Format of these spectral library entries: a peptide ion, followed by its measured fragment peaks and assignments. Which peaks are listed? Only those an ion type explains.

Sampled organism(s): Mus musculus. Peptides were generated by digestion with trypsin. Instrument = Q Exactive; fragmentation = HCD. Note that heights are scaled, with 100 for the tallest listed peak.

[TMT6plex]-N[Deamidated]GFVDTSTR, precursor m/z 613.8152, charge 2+
112.087 7 R-NH3 immonium
120.081 2 F immonium
158.093 17 y1-NH3
175.119 37 y1
230.170 37 whole tag
259.140 11 y2-NH3
276.167 3 y2
345.197 100 b1
363.198 2 y3
402.218 2 b2
446.238 3 y4-H2O
447.220 3 y4-NH3
464.247 72 y4
521.292 7 a3
549.288 15 b3
579.275 2 y5
620.361 4 a4
648.355 7 b4
763.382 26 b5
836.432 2 a6
864.431 6 b6
882.432 42 y8
933.446 3 b7-H2O
Probability correct: 99%

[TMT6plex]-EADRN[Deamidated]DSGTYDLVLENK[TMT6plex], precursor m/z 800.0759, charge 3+
136.076 11 Y immonium
230.170 96 whole tag
331.217 30 a1
351.192 5 b4^2
359.213 10 b1
376.275 32 y1
408.706 19 b5^2
466.219 43 b6^2
473.292 9 y2-NH3
490.319 41 y2
545.276 20 b3
601.354 10 y3-H2O
619.360 33 y3
670.303 8 b10^2
718.809 6 b11-H2O^2
727.814 100 b11^2
732.444 36 y4
784.357 19 b12^2
784.859 21 b12^2 isotope
831.508 13 y5
833.890 10 b13^2
931.429 4 b6
944.597 10 y6
1454.631 6 b11
Probability correct: 99%

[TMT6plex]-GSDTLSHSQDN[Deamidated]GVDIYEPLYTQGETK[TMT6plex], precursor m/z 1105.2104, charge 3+
110.072 60 H immonium
136.076 23 Y immonium
183.149 18 int(PL-CO)
211.144 24 int(PL)
216.098 5 int(SQ)
225.098 10 int(SH)
230.170 100 whole tag
272.124 4 int(N[Deamidated]GV)
293.113 4 int(YE)
374.226 4 b2
376.275 75 y1
387.151 10 int(DN[Deamidated]GV)
464.241 15 b7^2
468.184 4 int(HSQD)
477.323 38 y2
489.251 74 b3
498.751 11 b8-H2O^2
507.757 23 b8^2
562.780 9 b9-H2O^2
571.784 5 b9^2
572.287 8 b4-H2O
588.354 4 y3-H2O
590.299 37 b4
603.315 8 int(PLYTQ)
606.365 10 y3
620.292 14 b10-H2O^2
629.297 41 b10^2
663.386 53 y4
675.384 18 a5
677.804 13 b11-H2O^2
685.372 8 b5-H2O
686.812 41 b11^2
703.381 54 b5
706.317 4 b12-H2O^2
715.321 21 b12^2
762.418 10 a6
764.853 5 b13^2
772.400 31 b6-H2O
774.419 15 y5-NH3
790.415 53 b6
813.363 23 b14-H2O^2
822.369 65 b14^2
870.405 4 b15-NH3^2
878.911 11 b15^2
892.492 37 y6
899.477 13 a7
909.459 9 b7-H2O
927.477 20 b7
1014.499 4 b8
1055.558 20 y7
1257.589 9 b10
1265.693 30 y9
1557.789 5 y11
Probability correct: 99%

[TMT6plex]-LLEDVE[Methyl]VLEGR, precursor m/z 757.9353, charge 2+
102.056 2 E immonium
112.087 7 R-NH3 immonium
157.109 3 y1-H2O
158.093 19 y1-NH3
175.119 19 y1
185.165 3 int(VL-CO)
213.160 2 int(VL)
215.114 11 y2-NH3
215.139 7 int(LE-CO)
225.124 1 int(LE-H2O)
230.170 100 whole tag
232.141 57 y2
243.134 13 int(LE)
245.077 1 int(ED)
315.260 28 a1
342.203 5 int(VE[Methyl]V)
343.254 44 b1
344.157 2 y3-NH3
358.161 7 int(LED)
361.184 3 y3
428.344 4 a2
456.339 15 b2
457.236 5 y4-NH3
474.268 5 y4
485.260 1 int(E[Methyl]VLE)
487.205 2 int(EDVE[Methyl])
557.387 2 a3
573.337 4 y5
585.381 12 b3
700.408 50 b4
716.394 6 y6
748.932 1 p-H2O^2
771.480 3 a5
799.477 27 b5
815.463 41 y7
913.470 2 y8-NH3
914.541 2 a6
930.489 11 y8
942.535 36 b6
1013.608 2 a7
1041.606 13 b7
1059.531 7 y9
1154.692 3 b8
1172.617 12 y10
1283.729 2 b9
Probability correct: 90%

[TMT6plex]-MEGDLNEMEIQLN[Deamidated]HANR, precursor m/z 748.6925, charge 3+
101.071 4 Q immonium
102.056 15 E immonium
104.053 15 M immonium
110.072 13 H immonium
112.087 4 R-NH3 immonium
158.093 6 y1-NH3
175.119 19 y1
209.104 8 int(HA)
226.083 13 int(NE-H2O)
228.134 4 int(LN)
230.170 19 whole tag
233.095 5 int(EM-CO)
242.150 4 int(IQ)
243.080 4 int(EM-H2O)
244.093 8 int(NE)
249.133 8 y4^2
253.093 6 int(N[Deamidated]H)
261.091 7 int(EM)
272.136 6 y2-NH3
289.162 6 y2
324.130 3 int(N[Deamidated]HA)
333.215 4 a1
360.199 13 y3
361.212 9 b1
366.178 2 int(LN[Deamidated]H)
418.706 5 y7-NH3^2
480.232 8 y4-NH3
490.255 12 b2
497.259 79 y4
547.275 7 b3
612.285 17 y5
644.290 3 b4-H2O
662.302 100 b4
725.369 13 y6
775.387 31 b5
836.404 9 y7-NH3
853.428 18 y7
861.434 3 a6
889.430 30 b6
949.481 1 y8-NH3
966.513 9 y8
990.474 4 a7
1001.446 4 b7-NH3
1018.472 30 b7
1095.553 4 y9
1149.510 4 b8
1226.599 1 y10
1278.553 8 b9
Probability correct: 99%